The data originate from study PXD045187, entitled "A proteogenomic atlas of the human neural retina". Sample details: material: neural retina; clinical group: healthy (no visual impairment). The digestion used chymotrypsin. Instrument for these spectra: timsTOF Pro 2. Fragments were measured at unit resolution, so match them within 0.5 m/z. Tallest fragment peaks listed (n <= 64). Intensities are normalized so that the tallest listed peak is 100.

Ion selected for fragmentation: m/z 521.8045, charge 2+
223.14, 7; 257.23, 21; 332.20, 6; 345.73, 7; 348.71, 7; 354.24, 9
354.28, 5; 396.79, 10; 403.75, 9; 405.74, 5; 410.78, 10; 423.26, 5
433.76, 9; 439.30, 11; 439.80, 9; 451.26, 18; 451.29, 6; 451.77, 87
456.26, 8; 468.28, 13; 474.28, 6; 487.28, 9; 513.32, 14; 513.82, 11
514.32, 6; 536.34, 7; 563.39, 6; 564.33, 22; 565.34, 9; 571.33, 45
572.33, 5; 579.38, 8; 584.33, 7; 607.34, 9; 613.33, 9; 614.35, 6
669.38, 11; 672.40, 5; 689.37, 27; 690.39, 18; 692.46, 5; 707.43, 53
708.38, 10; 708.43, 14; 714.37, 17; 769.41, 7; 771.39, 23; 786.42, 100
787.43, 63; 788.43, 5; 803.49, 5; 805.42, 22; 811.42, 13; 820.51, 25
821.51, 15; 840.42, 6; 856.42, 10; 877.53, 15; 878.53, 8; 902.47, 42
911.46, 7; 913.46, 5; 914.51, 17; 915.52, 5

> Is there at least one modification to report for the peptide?
Nope.

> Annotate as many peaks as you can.
- y2, 223.14
- b2, 257.23
- b3, 354.24
- a4, 423.26
- b4, 451.26
- b6, 579.38
- y7-NH3, 672.40
- y7, 689.37
- b7, 707.43
- b7 iso1, 708.38
- y8-NH3, 769.41
- y8, 786.42
- y8 iso1, 787.43
- b8-NH3, 803.49
- b8, 820.51
- b8 iso1, 821.51
- b9, 877.53
- b9 iso1, 878.53
- y9, 914.51
- y9 iso1, 915.52

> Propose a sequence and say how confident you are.
KKPPGAQLGF
Assignment confidence: 0.99
Next best: none in contention

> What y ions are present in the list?
y2, y7, y8 and y9.

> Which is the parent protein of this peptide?
PDZ domain-containing protein 11 (PDZD11, Q5EBL8), residues 51 to 60.

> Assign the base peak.
Peak at m/z 786.42, assigned y8: the last 8 residues (PPGAQLGF), charge 1+.